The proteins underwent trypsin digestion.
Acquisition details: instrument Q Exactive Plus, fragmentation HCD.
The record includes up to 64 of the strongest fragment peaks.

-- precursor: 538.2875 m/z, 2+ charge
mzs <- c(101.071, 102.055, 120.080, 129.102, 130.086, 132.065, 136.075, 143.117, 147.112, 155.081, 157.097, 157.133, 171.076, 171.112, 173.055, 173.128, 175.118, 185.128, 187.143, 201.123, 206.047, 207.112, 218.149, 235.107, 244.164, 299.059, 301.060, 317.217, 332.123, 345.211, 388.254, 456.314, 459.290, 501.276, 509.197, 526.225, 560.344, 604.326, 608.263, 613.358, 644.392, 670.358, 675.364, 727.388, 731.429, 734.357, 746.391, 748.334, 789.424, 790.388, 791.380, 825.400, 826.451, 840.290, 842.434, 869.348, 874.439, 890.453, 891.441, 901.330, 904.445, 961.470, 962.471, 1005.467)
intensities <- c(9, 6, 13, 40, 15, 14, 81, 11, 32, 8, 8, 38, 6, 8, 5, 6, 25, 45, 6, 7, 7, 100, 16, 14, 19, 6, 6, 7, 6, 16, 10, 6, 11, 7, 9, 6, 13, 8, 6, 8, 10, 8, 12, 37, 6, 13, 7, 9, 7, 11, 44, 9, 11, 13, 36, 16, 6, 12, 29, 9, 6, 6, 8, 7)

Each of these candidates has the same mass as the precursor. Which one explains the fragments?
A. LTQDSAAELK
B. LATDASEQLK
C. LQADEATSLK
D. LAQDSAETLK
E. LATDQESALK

Option B. A count of matched b and y ions gives 2 for A, 8 for B, 2 for C, 4 for D and 6 for E.

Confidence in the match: firm, 99%
Explained peaks:
* 147.112 = y1
* 388.254 = y3
* 604.326 = y5
* 675.364 = y6
* 790.388 = y7
* 891.441 = y8
* 962.471 = y9
* 185.128 = b2
* 129.102 = y1-H2O
* 130.086 = y1-NH3
* 157.133 = a2
* 101.071 = imm. Q
* 102.055 = imm. E